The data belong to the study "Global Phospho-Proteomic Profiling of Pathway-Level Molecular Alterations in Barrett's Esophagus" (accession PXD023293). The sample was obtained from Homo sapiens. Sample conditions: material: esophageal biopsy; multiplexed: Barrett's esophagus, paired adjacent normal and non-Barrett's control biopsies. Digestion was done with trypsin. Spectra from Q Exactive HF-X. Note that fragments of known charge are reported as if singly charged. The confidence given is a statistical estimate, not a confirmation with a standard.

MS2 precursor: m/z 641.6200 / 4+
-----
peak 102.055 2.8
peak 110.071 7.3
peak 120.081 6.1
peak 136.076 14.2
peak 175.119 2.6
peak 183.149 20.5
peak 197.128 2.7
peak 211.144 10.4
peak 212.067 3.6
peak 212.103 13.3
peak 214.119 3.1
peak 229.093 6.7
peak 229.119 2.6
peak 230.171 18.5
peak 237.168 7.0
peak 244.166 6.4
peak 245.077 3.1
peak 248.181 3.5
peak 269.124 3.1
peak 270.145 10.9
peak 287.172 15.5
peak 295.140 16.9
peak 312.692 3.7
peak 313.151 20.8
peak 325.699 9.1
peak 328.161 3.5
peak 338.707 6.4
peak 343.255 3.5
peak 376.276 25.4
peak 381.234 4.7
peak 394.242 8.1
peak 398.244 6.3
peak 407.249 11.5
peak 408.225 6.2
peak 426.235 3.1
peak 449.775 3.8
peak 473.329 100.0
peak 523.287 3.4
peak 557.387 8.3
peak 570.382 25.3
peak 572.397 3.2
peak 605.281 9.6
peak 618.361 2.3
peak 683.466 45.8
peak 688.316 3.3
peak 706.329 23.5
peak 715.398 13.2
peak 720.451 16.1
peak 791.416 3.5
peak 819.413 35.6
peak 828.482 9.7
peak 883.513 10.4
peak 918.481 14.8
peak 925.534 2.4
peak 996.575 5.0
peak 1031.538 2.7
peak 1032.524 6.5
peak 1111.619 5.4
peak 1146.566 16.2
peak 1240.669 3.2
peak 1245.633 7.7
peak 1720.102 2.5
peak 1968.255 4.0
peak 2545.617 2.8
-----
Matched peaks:
376.276 → y1
473.329 → y2
237.168 → y2 2+
683.466 → y4
605.281 → b3
706.329 → b4
819.413 → b5
918.481 → b6
1032.524 → b7
1146.566 → b8
1245.633 → b9
688.316 → b4-H2O
791.416 → a5
183.149 → internal PL-CO
197.128 → internal VP
211.144 → internal PL
212.103 → internal PN
214.119 → internal VN
229.093 → internal NN
245.077 → internal ED
295.140 → internal PNT-H2O
313.151 → internal PNT
328.161 → internal VNN
426.235 → internal LPNT
523.287 → internal PLPNT
102.055 → imm(E)
230.171 → cleaved tag
Possible peptides: {"(+229.16)-MEDTLVNNVPLPNTLPLPK(+229.16)": 0.99}
Modified residues: a TMT 6/10/11-plex tag on the N-terminus and a TMT 6/10/11-plex tag on K19
Elemental formula: C110[13C]8H197N25[15N]2O33S
Precursor error: +0.5 ppm
Organism: Homo sapiens
Measured neutral mass: 2562.451 Da
Order taken from the database: M1-D3, P10-L15, P16-L17